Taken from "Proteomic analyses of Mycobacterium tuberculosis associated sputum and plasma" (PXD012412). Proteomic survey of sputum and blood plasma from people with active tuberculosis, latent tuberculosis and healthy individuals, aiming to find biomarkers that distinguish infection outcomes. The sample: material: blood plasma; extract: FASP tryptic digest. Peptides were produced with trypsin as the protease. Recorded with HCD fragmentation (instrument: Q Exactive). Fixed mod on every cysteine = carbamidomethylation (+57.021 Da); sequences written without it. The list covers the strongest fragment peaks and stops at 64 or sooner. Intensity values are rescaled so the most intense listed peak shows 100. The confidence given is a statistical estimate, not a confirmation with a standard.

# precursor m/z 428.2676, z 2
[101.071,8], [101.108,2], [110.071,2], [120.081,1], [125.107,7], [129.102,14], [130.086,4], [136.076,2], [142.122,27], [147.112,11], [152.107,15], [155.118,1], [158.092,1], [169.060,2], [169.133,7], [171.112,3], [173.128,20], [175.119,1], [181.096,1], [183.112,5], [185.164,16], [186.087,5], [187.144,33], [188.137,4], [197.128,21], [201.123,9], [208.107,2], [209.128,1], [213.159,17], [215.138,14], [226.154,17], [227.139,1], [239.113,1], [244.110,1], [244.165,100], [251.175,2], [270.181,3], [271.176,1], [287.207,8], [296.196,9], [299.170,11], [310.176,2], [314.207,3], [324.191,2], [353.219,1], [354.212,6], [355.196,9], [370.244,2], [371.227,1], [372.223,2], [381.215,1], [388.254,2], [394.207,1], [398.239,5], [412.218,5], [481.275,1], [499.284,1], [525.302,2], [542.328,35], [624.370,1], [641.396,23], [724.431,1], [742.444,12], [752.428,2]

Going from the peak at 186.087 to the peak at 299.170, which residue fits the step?
Measured gap 113.083 versus residue mass 113.084: a match to leucine or isoleucine (L/I).

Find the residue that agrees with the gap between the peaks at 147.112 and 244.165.
The gap amounts to 97.053; the matching residue is proline (P) at residue mass 97.053.

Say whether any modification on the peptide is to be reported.
The answer is no.

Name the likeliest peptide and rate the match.
QGLTVLPK
Confidence in the match: 0.98

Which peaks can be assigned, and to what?
101.07 = a1 | 101.11 = immonium K | 129.10 = y1-H2O | 130.09 = y1-NH3 | 147.11 = y1 | 158.09 = a2 | 169.06 = b2-NH3 | 186.09 = b2 | 226.15 = y2-H2O | 227.14 = y2-NH3 | 244.17 = y2 | 270.18 = y5-H2O^2 | 271.18 = a3 | 296.20 = LTV-H2O internal | 299.17 = b3 | 314.21 = LTV internal | 371.23 = GLTV internal | 481.28 = b5-H2O | 499.28 = b5

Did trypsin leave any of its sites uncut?
No, none.

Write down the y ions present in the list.
y1 and y2.

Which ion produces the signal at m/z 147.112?
The peak at m/z 147.112 belongs to y1, i.e. the last residue (K), charge 1+.

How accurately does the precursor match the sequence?
The calculated m/z equals 428.2686; accordingly, the error equals -2.2 ppm.